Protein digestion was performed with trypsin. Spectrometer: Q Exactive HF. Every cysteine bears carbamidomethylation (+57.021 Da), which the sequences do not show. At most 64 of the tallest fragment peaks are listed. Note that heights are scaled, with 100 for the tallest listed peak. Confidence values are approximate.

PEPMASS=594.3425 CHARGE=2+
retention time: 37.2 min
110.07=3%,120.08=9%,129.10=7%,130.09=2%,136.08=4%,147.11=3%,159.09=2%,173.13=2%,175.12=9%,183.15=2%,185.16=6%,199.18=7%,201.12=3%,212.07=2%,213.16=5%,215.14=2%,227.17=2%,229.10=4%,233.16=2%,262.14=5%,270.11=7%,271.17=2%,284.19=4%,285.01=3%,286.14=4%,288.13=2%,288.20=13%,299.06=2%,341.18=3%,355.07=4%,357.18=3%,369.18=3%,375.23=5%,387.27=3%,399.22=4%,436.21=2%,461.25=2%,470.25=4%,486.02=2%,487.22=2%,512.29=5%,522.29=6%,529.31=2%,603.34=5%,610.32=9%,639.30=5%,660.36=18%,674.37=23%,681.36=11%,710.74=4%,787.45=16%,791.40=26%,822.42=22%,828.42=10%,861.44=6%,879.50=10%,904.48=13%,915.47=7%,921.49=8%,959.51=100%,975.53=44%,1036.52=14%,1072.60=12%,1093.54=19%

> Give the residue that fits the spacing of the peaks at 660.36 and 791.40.
They sit 131.04 apart, and that matches methionine (M) (residue mass 131.04).

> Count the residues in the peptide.
11 residues long.

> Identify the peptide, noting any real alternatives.
* IVALMGTDLVR [98%]

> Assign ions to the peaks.
y1 at 175.12 | a2 at 185.16 | b2 at 213.16 | b3 at 284.19 | y3 at 387.27 | y5 at 603.34 | y6 at 660.36 | y7 at 791.40 | y8 at 904.48 | y9 at 975.53

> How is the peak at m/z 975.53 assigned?
The ion y9 gives the peak at m/z 975.53; it corresponds to the last 9 residues (ALMGTDLVR), charge 1+.

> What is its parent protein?
Dynein heavy chain tail domain-containing protein (PPAR00522_LOCUS20245, A0A7S0VKV3, Polytomella parva), residues 195 to 205.